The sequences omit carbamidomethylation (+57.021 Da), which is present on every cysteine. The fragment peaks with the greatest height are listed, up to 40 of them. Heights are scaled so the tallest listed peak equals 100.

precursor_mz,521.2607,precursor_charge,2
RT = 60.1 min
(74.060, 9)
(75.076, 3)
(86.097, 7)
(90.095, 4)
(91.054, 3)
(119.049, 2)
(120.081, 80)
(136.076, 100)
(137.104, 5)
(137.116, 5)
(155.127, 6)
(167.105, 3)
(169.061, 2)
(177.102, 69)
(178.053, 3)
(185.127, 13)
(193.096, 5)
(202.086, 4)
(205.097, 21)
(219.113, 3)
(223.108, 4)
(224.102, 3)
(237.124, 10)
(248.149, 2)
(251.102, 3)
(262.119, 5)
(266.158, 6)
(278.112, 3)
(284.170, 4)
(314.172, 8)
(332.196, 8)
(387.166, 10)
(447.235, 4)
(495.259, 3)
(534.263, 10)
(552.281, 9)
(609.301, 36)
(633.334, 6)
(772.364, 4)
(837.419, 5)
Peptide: GFGFVSYEK(+8)
ID confidence: firm, 99%
Molecular formula: C44[13C]6H68N8[15N]2O14
Calculated monoisotopic mass: 1040.5058 Da
Explained intensity: 67%
From protein: Polyadenylate-binding protein 4 (PABPC4, Q13310)
Location: 232-240
Taxon: Homo sapiens
Stretches of unproven order: G1-F2
Peak labels:
120.08: Imm-F
136.08: Imm-Y
137.12: y1-H2O
155.13: y1
177.10: a2
205.10: b2
223.11: internal-SY-CO
251.10: internal-SY
262.12: b3
266.16: y2-H2O
284.17: y2
447.24: y3
534.26: y4
633.33: y5
837.42: y7

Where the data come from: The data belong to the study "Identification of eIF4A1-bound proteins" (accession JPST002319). Sample species: Homo sapiens. Conditions of this sample: strain: HEK293; material: cells; extract: streptavidin pulldown; silac mix: light naive cells vs heavy SBP-tagged eIF4A1-expressing cells. Proteolysis: trypsin. These spectra were measured on Q Exactive.